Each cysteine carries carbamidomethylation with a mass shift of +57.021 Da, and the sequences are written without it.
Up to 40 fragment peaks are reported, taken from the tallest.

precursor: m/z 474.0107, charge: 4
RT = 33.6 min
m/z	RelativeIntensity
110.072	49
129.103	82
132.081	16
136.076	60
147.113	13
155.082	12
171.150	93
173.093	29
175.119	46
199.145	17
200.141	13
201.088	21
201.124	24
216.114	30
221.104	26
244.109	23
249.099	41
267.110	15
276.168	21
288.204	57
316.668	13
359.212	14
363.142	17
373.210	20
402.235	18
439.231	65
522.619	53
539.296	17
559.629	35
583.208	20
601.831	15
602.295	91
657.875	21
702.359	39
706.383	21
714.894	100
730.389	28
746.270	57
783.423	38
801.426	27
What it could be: {"VVEHNIRIMAKYYTR": "99%"}
Formula: C85H137N25O22S
Monoisotopic mass: 1892.0091 Da
Mass error: +2.4 ppm
Matched intensity: 57%
Backbone bonds with an ion: 10 of 14
Precursor neutral mass: 1892.014 Da
Marked peaks: 175.119 (y1+ +R); 276.168 (y2+ +T); 439.231 (y3+ +Y); 602.295 (y4+ +Y); 730.389 (y5+ +K); 801.426 (y6+ +A); 657.875 (y10++); 714.894 (y11++ +N); 783.423 (y12++ +H); 522.619 (y12+++); 199.145 (b2+ +VV); 706.383 (y11-NH3++); 171.150 (a2+); 200.141 (internal AK); 249.099 (internal EH-H2O); 267.110 (internal EH); 110.072 (imm(H)); 136.076 (imm(Y))

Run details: The sample was taken from Homo sapiens. Digest: trypsin. Note that fragmentation was by HCD.